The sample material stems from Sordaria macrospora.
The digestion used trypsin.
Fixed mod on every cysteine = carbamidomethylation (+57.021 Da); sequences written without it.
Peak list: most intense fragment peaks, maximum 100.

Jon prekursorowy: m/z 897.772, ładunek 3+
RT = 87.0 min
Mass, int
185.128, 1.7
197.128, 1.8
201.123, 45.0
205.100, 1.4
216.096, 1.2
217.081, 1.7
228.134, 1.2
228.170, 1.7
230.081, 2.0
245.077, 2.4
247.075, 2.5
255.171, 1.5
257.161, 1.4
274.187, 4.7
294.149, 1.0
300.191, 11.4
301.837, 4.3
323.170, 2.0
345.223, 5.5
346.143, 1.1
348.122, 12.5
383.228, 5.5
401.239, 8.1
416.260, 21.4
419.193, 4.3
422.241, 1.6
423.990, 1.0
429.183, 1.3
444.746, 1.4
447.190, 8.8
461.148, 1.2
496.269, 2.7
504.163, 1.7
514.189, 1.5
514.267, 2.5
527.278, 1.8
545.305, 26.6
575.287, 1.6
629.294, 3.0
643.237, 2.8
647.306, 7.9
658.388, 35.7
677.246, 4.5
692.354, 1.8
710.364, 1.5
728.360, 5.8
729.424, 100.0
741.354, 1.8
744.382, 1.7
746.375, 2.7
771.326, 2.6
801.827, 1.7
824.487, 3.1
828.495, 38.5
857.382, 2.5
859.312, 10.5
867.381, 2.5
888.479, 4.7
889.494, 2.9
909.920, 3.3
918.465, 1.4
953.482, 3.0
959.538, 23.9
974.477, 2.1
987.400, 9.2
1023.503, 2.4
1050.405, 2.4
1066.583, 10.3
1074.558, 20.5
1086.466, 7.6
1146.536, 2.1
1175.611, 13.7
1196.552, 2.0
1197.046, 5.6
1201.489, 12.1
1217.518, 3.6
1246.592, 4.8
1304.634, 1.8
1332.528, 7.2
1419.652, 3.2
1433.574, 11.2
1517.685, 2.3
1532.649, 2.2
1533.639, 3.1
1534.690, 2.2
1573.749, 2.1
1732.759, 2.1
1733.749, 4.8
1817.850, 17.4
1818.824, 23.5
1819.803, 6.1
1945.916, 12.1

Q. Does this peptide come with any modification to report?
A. No, nothing to report.

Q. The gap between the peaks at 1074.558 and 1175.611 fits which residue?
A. Peak-to-peak difference 101.053; matches threonine (T), residue mass 101.048.

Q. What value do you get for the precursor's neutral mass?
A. 2690.294 Da, obtained as 3 × (m/z − 1.00728).

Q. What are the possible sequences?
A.
- SIVTMDVKPWDDETDMVALEAAVR [near certain]

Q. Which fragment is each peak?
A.
274.19: y2
345.22: y3
416.26: y4
545.31: y5
658.39: y6
729.42: y7
828.50: y8
959.54: y9
1074.56: y10
1175.61: y11
1304.63: y12
1534.69: y14
1817.85: y16
1945.92: y17
1196.55: y21++
201.12: b2
300.19: b3
401.24: b4
647.31: b6
746.38: b7
1732.76: b15
257.16: y2-NH3
1517.69: y14-NH3
383.23: b4-H2O
514.27: b5-H2O
629.29: b6-H2O
728.36: b7-H2O
185.13: internal AL
217.08: internal TD
228.17: internal VK
245.08: internal DE
247.08: internal MD
346.14: internal MDV
348.12: internal TMD
447.19: internal VTMD
461.15: internal DDET
514.19: internal PWDD
643.24: internal PWDDE
1197.05: y21++ 13C

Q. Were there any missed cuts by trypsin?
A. No, none.

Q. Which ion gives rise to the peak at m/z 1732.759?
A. At m/z 1732.759 the ion is b15, which denotes the first 15 residues (SIVTMDVKPWDDETD), charge 1+.